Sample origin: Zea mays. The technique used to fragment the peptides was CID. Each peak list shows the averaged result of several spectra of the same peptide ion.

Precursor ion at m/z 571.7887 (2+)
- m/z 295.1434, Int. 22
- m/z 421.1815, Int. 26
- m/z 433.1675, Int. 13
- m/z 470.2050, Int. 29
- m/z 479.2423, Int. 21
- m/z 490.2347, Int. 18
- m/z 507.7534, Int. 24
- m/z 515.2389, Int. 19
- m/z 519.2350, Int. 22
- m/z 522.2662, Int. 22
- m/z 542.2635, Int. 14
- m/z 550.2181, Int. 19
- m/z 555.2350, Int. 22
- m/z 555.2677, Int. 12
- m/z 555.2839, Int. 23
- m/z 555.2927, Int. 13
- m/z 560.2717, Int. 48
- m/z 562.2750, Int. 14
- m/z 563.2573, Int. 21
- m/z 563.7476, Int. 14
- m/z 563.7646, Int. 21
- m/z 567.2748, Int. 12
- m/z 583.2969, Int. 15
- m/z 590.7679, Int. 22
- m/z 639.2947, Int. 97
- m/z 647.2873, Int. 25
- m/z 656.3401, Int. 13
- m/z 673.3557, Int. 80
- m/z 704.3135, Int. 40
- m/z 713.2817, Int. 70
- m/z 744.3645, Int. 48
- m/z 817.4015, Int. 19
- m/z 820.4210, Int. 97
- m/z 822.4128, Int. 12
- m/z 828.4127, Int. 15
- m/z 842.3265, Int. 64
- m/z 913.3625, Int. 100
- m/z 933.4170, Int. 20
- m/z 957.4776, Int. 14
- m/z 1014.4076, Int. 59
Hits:
1. GAGHFIQQER (confidence 0.99)
Modified residues: none
Chemical formula: C49H75N17O15
Theoretical neutral mass: 1141.5629 Da
Bond coverage: 5 of 9
Order not shown by the fragments: G1-A2, Q7-R10
Peaks accounted for: 470.2050: b5, 479.2423: y7++, 507.7534: y8++, 542.2635: y4-H2O, 555.2927: a6, 560.2717: y4, 583.2969: b6, 673.3557: y5, 820.4210: y6, 957.4776: y7